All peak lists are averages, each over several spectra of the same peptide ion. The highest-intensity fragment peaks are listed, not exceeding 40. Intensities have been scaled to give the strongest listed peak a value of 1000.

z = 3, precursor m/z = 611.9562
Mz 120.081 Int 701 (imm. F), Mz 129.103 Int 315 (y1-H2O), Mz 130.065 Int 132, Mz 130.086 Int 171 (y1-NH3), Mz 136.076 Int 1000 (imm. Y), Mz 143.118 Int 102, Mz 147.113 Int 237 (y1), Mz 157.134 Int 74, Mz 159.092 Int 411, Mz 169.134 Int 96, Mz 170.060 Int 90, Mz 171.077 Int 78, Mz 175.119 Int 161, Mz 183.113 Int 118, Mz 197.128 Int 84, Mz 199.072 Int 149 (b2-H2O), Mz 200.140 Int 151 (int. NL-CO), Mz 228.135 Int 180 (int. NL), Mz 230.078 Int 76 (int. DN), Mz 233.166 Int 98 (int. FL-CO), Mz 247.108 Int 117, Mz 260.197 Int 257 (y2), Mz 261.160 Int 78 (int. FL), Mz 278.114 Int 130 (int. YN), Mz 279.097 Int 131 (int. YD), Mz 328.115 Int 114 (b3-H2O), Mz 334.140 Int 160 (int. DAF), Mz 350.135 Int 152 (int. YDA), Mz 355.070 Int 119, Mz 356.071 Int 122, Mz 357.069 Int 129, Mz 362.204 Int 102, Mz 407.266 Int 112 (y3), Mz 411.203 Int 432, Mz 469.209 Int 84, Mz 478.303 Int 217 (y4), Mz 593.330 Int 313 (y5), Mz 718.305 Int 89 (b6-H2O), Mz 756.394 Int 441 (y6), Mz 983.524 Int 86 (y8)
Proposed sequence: ESEYNLDNLYDAFLK (prob. 0.99)
Calculated mass: 1832.8469 Da
Matched intensity: 69%
Protein match: 2-isopropylmalate synthase (leuA, P09151)
Species: Escherichia coli
Residues whose order the peaks leave open: E1-D7, N8-L9

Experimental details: Organism: Escherichia coli. For these spectra the fragmentation method was HCD.